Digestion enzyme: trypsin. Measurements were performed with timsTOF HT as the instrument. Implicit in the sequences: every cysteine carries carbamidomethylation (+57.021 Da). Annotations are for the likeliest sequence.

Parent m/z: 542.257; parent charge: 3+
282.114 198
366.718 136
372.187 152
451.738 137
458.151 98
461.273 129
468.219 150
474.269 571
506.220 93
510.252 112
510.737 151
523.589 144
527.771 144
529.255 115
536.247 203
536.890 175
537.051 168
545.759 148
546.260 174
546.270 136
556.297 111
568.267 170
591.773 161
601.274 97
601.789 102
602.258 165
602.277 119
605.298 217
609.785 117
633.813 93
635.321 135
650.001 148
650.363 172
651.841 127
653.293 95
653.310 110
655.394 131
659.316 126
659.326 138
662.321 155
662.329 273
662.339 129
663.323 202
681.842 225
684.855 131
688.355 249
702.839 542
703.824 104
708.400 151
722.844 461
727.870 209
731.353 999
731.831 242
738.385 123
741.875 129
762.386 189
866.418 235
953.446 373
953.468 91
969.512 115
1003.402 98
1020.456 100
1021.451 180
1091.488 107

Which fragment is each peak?
372.187 -> internal-GSVQ, 468.219 -> y9-H2O^2, 474.269 -> y4, 510.737 -> b10^2, 536.247 -> p-H2O^3, 545.759 -> y10^2, 546.260 -> y10^2 iso1, 601.274 -> y11-NH3^2, 605.298 -> y5, 609.785 -> y11^2, 659.326 -> y12^2, 662.329 -> y6, 702.839 -> y13^2, 722.844 -> y14-NH3^2, 731.353 -> y14^2, 866.418 -> y8, 953.446 -> y9, 1020.456 -> b10

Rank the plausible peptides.
YGSVQHSGFGMGIER
How sure: very high

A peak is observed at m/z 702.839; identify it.
The m/z 702.839 peak is y13^2, meaning the last 13 residues (SVQHSGFGMGIER), charge 2+.